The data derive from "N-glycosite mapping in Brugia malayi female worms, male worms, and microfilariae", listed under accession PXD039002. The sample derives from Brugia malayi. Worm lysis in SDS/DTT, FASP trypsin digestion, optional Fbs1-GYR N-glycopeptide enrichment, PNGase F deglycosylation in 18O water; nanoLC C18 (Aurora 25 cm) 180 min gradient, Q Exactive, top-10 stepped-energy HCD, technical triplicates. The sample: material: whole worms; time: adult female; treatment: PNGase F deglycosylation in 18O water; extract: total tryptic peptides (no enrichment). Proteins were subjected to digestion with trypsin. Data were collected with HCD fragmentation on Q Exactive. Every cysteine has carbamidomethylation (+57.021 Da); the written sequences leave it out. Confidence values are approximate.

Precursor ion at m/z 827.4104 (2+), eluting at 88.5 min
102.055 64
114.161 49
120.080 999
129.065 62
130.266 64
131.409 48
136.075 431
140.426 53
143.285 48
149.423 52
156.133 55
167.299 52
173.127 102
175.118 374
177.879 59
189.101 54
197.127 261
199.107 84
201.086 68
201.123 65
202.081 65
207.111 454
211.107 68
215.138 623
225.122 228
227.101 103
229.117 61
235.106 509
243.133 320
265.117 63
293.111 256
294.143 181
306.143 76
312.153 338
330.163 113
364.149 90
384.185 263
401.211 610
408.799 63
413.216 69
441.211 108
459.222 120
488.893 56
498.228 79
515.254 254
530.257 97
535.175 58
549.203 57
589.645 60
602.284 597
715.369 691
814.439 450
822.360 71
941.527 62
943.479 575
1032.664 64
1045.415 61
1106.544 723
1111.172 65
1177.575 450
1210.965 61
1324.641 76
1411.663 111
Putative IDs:
#1 EISFAYEVLSNPER - near certain
Mods: none
Backbone bonds with an ion: 11 of 13
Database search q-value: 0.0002
Precursor neutral mass: 1652.806 Da
Residues whose order the peaks leave open: E1-I2, P12-E13
Peak labels: 102.055 [a_1] | 120.080 [imm. F] | 136.075 [imm. Y] | 173.127 [internal IS-CO] | 175.118 [y_1] | 199.107 [internal PE-CO] | 201.123 [internal IS] | 202.081 [internal SN] | 207.111 [internal SF-CO] | 211.107 [internal EV-H2O] | 215.138 [a_2] | 225.122 [b_2-H2O] | 227.101 [internal PE] | 229.117 [internal EV] | 235.106 [internal SF] | 243.133 [b_2] | 265.117 [internal YE-CO] | 293.111 [internal YE] | 306.143 [internal SFA] | 312.153 [b_3-H2O] | 330.163 [b_3] | 364.149 [internal AYE] | 384.185 [y_3-NH3] | 401.211 [y_3] | 459.222 [b_4-H2O] | 498.228 [y_4-NH3] | 515.254 [y_4] | 530.257 [b_5-H2O] | 602.284 [y_5] | 715.369 [y_6] | 814.439 [y_7] | 822.360 [b_7-H2O] | 943.479 [y_8] | 1106.544 [y_9] | 1177.575 [y_10] | 1324.641 [y_11] | 1411.663 [y_12]